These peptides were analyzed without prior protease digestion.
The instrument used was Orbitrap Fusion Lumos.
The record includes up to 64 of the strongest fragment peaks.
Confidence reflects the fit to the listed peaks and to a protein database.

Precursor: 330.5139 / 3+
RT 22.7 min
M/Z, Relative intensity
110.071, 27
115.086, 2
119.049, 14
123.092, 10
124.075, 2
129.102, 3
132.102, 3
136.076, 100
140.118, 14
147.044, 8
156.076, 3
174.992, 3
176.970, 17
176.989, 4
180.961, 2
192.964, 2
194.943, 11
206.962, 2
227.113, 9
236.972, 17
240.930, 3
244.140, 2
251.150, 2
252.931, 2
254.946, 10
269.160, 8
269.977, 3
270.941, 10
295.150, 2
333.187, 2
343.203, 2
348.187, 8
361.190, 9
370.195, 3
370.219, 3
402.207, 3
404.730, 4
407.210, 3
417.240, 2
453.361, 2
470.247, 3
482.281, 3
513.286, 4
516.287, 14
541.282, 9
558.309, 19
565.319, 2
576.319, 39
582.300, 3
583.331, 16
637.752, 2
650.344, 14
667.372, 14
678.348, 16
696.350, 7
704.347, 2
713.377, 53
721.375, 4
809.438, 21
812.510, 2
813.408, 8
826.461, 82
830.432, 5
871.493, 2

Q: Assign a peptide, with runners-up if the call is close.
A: YSRTGRHL, confident, 99%

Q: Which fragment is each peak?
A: 136.076 [immonium Y], 826.461 [y7], 110.071 [immonium H], 809.438 [y7-NH3], 583.331 [y5], 361.190 [b6^2], 269.160 [y2], 721.375 [b6], 404.730 [y7-H2O^2], 132.102 [y1], 402.207 [SRTG internal], 482.281 [y4], 370.219 [y6^2], 244.140 [SR internal], 565.319 [y5-H2O], 704.347 [b6-NH3], 251.150 [y2-H2O]

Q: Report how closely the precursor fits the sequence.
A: Calculated m/z: 330.5140; error: -0.4 ppm.